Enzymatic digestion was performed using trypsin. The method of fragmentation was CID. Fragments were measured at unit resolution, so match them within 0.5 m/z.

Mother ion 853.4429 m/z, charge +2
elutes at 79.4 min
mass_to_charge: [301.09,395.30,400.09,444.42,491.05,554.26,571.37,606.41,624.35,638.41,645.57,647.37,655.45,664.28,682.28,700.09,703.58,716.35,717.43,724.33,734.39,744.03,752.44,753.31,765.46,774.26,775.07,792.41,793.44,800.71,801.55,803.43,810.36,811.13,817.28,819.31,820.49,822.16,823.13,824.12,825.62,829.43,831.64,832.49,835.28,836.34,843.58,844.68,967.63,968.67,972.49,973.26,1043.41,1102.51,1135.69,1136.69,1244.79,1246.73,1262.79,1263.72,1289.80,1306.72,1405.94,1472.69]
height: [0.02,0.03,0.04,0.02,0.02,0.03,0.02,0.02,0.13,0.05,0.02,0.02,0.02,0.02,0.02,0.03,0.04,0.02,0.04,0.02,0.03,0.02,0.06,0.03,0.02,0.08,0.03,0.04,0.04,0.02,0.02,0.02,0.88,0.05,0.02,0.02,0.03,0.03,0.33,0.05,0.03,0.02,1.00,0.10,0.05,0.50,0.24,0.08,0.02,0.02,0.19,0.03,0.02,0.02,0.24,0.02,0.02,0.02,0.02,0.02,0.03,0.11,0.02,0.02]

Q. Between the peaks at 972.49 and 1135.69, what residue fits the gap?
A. Between the peaks lies a gap of 163.20, matching tyrosine (Y), for which the residue mass is 163.06.

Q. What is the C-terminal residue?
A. That is lysine (K).

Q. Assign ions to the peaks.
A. 843.58 y8; 972.49 y9; 1135.69 y10; 1306.72 y11; 703.58 y12^2; 301.09 b3; 400.09 b4; 734.39 b6; 825.62 y8-H2O; 1289.80 y11-NH3; 554.26 b5-NH3; 716.35 b6-H2O; 717.43 b6-NH3; 1136.69 y10 iso1

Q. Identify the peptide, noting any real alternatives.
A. NADVK[Carbamyl]YEPANTLLSK, probability 90%

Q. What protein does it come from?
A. Cell wall-associated protease (wprA, P54423), residues 436 to 450.

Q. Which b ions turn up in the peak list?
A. b3, b4 and b6.

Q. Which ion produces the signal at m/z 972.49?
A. The ion at m/z 972.49 is y9, corresponding to the last 9 residues (EPANTLLSK), charge 1+.

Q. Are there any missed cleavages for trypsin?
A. Count: 0.